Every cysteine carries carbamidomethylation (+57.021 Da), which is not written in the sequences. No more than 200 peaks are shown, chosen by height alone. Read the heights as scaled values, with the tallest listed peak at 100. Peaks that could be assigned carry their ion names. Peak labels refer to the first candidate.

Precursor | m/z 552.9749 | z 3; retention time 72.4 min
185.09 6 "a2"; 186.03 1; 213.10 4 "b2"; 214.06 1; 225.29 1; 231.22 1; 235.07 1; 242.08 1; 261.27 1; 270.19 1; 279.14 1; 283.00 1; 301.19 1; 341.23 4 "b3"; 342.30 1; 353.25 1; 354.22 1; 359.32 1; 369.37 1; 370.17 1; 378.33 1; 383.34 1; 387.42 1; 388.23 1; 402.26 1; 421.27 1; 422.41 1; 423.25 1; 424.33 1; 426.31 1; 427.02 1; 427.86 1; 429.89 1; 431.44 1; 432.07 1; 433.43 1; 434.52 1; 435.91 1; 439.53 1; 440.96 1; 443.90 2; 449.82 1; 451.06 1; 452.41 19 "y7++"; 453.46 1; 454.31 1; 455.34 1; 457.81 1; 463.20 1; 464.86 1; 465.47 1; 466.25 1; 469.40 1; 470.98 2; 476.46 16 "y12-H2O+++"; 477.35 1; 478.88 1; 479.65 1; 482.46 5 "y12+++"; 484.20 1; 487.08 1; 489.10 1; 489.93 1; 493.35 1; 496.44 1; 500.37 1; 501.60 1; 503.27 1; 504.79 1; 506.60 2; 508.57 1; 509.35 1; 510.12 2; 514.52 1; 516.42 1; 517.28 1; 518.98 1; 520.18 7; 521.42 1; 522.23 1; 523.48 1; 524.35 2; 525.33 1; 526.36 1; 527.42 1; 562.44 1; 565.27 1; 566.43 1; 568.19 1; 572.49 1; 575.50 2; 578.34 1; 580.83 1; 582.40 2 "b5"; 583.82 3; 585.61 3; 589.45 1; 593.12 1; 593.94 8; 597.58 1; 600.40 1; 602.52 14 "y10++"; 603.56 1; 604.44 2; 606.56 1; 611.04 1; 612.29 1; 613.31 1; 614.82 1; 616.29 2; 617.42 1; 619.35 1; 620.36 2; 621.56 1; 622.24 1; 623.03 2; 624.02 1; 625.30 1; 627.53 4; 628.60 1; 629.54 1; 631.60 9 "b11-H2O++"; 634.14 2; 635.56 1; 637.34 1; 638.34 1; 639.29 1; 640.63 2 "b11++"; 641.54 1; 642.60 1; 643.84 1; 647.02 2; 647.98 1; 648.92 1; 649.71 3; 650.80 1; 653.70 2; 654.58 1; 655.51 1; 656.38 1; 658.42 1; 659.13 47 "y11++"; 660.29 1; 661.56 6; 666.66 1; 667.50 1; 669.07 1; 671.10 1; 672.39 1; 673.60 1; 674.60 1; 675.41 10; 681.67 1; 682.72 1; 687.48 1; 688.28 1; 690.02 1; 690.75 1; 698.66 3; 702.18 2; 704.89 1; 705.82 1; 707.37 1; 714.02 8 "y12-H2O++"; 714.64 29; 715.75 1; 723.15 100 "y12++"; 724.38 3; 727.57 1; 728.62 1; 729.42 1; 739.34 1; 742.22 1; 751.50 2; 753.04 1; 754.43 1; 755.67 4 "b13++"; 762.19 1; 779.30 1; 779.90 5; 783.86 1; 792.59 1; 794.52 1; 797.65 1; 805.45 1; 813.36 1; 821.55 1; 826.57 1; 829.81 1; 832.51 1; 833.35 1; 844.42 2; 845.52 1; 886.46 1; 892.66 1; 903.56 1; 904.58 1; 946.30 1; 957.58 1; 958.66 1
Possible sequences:
1. VIQLQGDQRIKVME	very strong
Molecular formula: C71H125N21O22S | Intensity explained: 52% | Backbone bonds with an ion: 7 of 13 | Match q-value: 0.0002 | Protein's organism: Schizosaccharomyces pombe | Residues whose order the peaks leave open: V1-I2, G6-D7, Q8-K11, V12-M13

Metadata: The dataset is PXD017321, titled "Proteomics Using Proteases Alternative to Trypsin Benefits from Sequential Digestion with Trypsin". The sample was sourced from Schizosaccharomyces pombe OY26. The instrument was LTQ Orbitrap Elite, and the fragmentation method was CID. Fragment masses are of low resolution, good to about 0.5 m/z.